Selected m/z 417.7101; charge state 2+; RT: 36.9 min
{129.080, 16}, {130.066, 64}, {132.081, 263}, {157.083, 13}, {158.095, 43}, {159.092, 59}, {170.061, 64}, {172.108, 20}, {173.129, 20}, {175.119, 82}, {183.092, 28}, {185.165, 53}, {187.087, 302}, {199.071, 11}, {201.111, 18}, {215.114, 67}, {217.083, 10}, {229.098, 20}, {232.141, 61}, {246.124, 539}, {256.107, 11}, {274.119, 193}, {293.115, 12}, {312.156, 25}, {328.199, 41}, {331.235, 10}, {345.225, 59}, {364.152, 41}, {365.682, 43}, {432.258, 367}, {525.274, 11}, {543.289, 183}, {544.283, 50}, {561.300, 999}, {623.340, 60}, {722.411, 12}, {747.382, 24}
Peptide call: SWESLGR, almost certain, 99%
Molecular formula: C36H55N11O12
Monoisotopic mass: 833.4032 Da
Error: +3.0 ppm
Bonds covered: 6 of 6
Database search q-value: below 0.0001
Measured neutral mass: 833.406 Da
Residues the ladder does not order: none
What each peak is: 158.095 (y_1-NH3); 159.092 (imm(W)); 175.119 (y_1); 199.071 (internal ES-H2O); 215.114 (y_2-NH3); 217.083 (internal ES); 232.141 (y_2); 246.124 (a_2); 256.107 (b_2-H2O); 274.119 (b_2); 328.199 (y_3-NH3); 345.225 (y_3); 365.682 (y_6-NH3^2+); 432.258 (y_4); 543.289 (y_5-H2O); 561.300 (y_5); 747.382 (y_6)

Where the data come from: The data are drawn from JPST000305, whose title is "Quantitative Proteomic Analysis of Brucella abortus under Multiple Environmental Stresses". The sample derives from Brucella abortus. The sample: strain: 104-M; material: cells. The digestion used trypsin. The instrument in this experiment was Q Exactive.